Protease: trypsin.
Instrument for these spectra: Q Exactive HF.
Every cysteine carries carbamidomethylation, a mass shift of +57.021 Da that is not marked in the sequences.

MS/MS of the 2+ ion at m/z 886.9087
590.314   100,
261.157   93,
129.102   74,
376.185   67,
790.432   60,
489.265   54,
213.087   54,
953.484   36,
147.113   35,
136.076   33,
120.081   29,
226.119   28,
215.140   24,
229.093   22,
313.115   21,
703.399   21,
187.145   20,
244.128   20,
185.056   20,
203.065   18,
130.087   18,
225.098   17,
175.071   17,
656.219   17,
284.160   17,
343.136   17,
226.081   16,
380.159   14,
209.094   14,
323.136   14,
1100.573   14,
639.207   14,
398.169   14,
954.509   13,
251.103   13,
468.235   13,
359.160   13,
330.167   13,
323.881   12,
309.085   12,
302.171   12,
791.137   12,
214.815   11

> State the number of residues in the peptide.
Residues: 15.

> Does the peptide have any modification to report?
The answer is no.

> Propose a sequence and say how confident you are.
DSQNNNFYSITLDNK
Certainty: 99%

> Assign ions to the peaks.
  120.081 immonium F
  129.102 y1-H2O
  130.087 y1-NH3
  136.076 immonium Y
  147.113 y1
  175.071 a2
  185.056 b2-H2O
  187.145 IT-CO internal
  203.065 b2
  215.140 IT internal
  229.093 NN internal
  244.128 y2-NH3
  251.103 YS internal
  261.157 y2
  284.160 SIT-H2O internal
  302.171 SIT internal
  313.115 b3-H2O
  330.167 TLD internal
  343.136 NNN internal
  359.160 y3-NH3
  376.185 y3
  380.159 FYS-H2O internal
  398.169 FYS internal
  489.265 y4
  590.314 y5
  656.219 b6-NH3
  703.399 y6
  790.432 y7
  953.484 y8
  1100.573 y9